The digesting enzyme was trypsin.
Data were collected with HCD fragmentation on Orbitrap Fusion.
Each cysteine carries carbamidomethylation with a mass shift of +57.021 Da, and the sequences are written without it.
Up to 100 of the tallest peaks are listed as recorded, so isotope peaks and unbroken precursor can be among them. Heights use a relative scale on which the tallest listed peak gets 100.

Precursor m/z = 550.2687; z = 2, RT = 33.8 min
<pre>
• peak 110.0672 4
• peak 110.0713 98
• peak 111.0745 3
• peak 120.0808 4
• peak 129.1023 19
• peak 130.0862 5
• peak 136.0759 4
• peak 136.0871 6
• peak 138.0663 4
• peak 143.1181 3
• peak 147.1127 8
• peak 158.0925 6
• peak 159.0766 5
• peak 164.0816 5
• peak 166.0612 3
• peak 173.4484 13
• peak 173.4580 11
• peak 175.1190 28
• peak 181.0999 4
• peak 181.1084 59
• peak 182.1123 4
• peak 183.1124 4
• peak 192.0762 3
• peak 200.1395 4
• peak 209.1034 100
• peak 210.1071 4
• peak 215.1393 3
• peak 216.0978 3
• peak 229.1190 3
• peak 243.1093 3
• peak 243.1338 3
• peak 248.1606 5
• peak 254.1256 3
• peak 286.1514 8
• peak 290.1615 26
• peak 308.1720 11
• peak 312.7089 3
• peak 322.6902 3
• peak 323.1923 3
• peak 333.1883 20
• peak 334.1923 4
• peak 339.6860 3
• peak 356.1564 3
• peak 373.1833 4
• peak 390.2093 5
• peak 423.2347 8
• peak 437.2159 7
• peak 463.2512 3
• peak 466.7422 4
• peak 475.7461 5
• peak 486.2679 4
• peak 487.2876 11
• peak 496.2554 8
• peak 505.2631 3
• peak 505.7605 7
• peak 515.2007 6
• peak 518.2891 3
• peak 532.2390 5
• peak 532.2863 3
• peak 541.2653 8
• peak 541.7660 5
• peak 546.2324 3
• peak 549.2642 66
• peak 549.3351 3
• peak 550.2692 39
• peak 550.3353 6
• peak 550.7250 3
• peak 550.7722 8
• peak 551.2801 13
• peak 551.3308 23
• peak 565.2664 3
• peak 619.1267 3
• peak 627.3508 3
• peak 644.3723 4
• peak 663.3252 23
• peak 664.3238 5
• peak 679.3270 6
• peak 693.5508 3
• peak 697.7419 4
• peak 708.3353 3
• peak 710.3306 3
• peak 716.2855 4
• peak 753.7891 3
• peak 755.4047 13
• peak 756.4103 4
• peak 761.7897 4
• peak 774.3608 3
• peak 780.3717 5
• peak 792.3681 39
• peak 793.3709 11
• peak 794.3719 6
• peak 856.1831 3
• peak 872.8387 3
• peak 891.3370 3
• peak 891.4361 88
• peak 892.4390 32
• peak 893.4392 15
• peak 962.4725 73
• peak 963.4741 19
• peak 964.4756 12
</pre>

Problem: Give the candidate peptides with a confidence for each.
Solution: HAVELCSQR (very high)

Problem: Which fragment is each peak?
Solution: 110.07 -> immonium H | 111.07 -> immonium H iso1 | 158.09 -> y1-NH3 | 175.12 -> y1 | 181.11 -> a2 | 182.11 -> a2 iso1 | 209.10 -> b2 | 210.11 -> b2 iso1 | 215.14 -> EL-CO internal | 216.10 -> SQ internal | 229.12 -> VE internal | 243.13 -> EL internal | 286.15 -> y2-NH3 | 290.16 -> b3-H2O | 308.17 -> b3 | 373.18 -> y3-NH3 | 390.21 -> y3 | 437.22 -> b4 | 532.29 -> b5-H2O | 541.27 -> parent-H2O 2+ | 541.77 -> parent-H2O 2+ iso1 | 550.27 -> parent 2+ | 550.77 -> parent 2+ iso1 | 663.33 -> y5 | 664.32 -> y5 iso1 | 710.33 -> b6 | 774.36 -> y6-H2O | 792.37 -> y6 | 793.37 -> y6 iso1 | 794.37 -> y6 iso2 | 891.44 -> y7 | 892.44 -> y7 iso1 | 893.44 -> y7 iso2 | 962.47 -> y8 | 963.47 -> y8 iso1 | 964.48 -> y8 iso2

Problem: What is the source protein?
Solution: ABC transporter, ATP-binding protein (oppD2, D5RBV0), residues 294 to 302.